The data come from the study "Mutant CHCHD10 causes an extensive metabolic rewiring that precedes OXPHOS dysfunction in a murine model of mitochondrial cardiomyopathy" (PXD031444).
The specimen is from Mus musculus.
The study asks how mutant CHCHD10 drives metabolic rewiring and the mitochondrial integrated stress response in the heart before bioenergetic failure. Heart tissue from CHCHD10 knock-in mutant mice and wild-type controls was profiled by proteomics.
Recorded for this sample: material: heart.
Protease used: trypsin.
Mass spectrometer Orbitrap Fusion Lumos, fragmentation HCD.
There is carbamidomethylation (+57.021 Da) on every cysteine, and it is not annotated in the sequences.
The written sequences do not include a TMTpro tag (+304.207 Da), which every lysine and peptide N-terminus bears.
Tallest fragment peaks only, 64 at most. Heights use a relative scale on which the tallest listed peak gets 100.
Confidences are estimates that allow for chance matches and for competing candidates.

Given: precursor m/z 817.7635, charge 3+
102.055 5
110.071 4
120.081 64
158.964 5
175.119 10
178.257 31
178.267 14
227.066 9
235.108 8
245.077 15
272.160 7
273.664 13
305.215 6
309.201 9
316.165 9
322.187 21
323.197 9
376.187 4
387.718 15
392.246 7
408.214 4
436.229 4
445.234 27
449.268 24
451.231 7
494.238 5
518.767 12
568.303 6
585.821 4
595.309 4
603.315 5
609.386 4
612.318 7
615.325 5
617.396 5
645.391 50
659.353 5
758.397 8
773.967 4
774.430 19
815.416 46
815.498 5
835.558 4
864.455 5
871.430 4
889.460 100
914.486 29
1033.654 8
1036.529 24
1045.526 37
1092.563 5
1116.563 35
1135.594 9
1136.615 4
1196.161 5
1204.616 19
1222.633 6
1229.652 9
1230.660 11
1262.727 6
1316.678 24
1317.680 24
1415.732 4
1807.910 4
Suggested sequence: SGPVEDFVSLAMVGGHLEFR [almost certain]
Formula: C104[13C]7H172N26[15N]2O32S
Theoretical neutral mass: 2450.2589 Da
Mass error: +4.0 ppm
Explained intensity: 72%
Bonds covered: 16 of 19
Protein: Basement membrane-specific heparan sulfate proteoglycan core protein (Hspg2, Q05793)
Protein's organism: Mus musculus
Precursor neutral mass: 2450.269 Da
Peaks accounted for: immonium E = 102.06; immonium H = 110.07; immonium F = 120.08; y1 = 175.12; int. ED-H2O = 227.07; int. ED = 245.08; int. SLA = 272.16; cleaved tag = 305.22; y2 = 322.19; b1 = 392.25; y7²⁺ = 408.21; b2 = 449.27; y3 = 451.23; y11²⁺ = 615.33; a4 = 617.40; b4 = 645.39; y6 = 758.40; b5 = 774.43; y7 = 815.42; b6 = 889.46; y8 = 914.49; b7 = 1036.53; y9 = 1045.53; y10 = 1116.56; b8 = 1135.59; b9-H2O = 1204.62; b9 = 1222.63; y11 = 1229.65; y11 13C = 1230.66; y12 = 1316.68; y12 13C = 1317.68; y13 = 1415.73